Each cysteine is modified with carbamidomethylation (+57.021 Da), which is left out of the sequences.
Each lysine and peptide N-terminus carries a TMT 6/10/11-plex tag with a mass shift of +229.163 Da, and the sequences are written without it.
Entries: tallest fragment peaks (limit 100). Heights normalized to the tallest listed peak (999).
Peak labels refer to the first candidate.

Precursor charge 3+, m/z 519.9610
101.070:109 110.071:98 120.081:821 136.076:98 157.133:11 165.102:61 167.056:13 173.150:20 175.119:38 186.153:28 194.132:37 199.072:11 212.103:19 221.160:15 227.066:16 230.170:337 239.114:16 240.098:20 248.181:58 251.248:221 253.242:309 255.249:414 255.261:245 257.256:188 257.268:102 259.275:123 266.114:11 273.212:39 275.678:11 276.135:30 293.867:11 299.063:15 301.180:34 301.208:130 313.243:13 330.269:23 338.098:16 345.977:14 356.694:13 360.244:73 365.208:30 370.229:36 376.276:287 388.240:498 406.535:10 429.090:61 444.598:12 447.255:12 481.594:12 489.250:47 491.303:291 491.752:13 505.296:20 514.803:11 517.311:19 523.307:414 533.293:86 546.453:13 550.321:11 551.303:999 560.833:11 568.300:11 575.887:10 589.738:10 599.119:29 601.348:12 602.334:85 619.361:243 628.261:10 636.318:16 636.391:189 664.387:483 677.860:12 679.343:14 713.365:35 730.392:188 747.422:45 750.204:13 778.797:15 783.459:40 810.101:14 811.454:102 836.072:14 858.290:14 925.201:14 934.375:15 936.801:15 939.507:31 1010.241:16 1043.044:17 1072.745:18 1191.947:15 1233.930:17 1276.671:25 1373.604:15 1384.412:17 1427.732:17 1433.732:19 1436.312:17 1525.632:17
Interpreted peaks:
376.276 y(1)
491.303 y(2)
619.361 y(3)
747.422 y(4)
301.208 b(1)
388.240 b(2)
551.303 b(3)
664.387 b(4)
811.454 b(5)
939.507 b(6)
601.348 y(3)-H2O
602.334 y(3)-NH3
301.180 y(3)-H2O++
730.392 y(4)-NH3
365.208 y(4)-H2O++
370.229 b(2)-H2O
533.293 b(3)-H2O
273.212 a(1)
360.244 a(2)
523.307 a(3)
636.391 a(4)
783.459 a(5)
276.135 int FQ
101.070 Q immonium
120.081 F immonium
136.076 Y immonium
230.170 whole tag
Best hit: ASYLFQQDK [99%]
Formula: C66[13C]8H114N14[15N]2O20
Precursor mass error: +0.5 ppm
Share of listed intensity explained: 66%
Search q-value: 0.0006
Taxon: Cyprinodon variegatus

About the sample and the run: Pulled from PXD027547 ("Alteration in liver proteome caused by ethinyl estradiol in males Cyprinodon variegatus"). This one is from Cyprinodon variegatus. Recorded for this sample: run type: fraction series; material: liver; sex: male; TMT mix: 5 ethinyl estradiol 100 ng/L pools and 5 solvent control (DMSO) pools; time: 7 days exposure. The digestion used trypsin. The experiment used LTQ Orbitrap Elite as its mass spectrometer.